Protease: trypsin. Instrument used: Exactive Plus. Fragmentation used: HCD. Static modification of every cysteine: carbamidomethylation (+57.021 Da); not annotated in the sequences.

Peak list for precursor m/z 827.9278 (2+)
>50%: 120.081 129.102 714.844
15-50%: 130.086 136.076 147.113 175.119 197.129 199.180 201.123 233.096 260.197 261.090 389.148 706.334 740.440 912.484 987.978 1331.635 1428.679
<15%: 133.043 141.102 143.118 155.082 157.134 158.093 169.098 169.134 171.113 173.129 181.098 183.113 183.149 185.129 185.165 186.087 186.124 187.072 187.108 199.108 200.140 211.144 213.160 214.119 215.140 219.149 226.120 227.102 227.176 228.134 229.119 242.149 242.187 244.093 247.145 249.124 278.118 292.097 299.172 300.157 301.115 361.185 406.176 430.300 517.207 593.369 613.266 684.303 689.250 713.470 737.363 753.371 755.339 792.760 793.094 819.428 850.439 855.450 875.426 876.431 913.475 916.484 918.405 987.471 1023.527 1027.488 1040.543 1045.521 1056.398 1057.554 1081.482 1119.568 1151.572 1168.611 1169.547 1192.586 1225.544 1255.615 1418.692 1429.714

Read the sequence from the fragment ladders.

The precursor appears at m/z 827.9278 with charge 2+; its neutral mass is 1653.841 Da.

The y series goes from the C-terminus, and its starting value is water plus a proton (19.018):
y1 147.113: +128.095 = K
y2 260.197: +113.084 = L/I
y4 430.300: +170.103 = a gap, perhaps A + V, or G + L/I
y5 593.369: +163.069 = Y
y6 740.440: +147.071 = F
y7 855.450: +115.010 = D
y8 912.484: +57.034 = G
y9 1040.543: +128.059 = Q
y10 1168.611: +128.068 = Q
y11 1331.635: +163.024 = M(+31.99)
y12 1428.679: +97.044 = P
From the final y ion to the full peptide (MH+): 226.17 = a gap consistent with L/I + L/I

In the b series, reading runs from the N-terminus and begins at a proton (1.007):
b2 227.176: +226.169 = a gap consistent with L/I + L/I
b ion 1225.544: +998.368 = a stretch of undetermined residues

What the steps support is [gap 226.169]PM(diox)QQGDFY[gap 170.103]LK; they leave the rest open. Mass does not tell L from I, so L stands for either.

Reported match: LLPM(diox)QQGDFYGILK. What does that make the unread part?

LL accounts for the 226.169 gap (calc. 226.168).
GI accounts for the 170.103 gap (calc. 170.106).
Calculated mass 1653.844 Da; observed 1653.841 Da.

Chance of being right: 90%
Ion assignments: 120.081 = imm(F); 129.102 = y1-H2O; 130.086 = y1-NH3; 136.076 = imm(Y); 147.113 = y1; 199.180 = a2; 227.176 = b2; 242.187 = y2-H2O; 260.197 = y2; 301.115 = internal-QGD; 389.148 = internal-PM(diox)Q; 430.300 = y4; 517.207 = internal-PM(diox)QQ; 593.369 = y5; 706.334 = y12-NH3++; 714.844 = y12++; 740.440 = y6; 819.428 = precursor-NH3++; 855.450 = y7; 912.484 = y8; 1023.527 = y9-NH3; 1040.543 = y9; 1151.572 = y10-NH3; 1168.611 = y10; 1225.544 = b10; 1331.635 = y11; 1428.679 = y12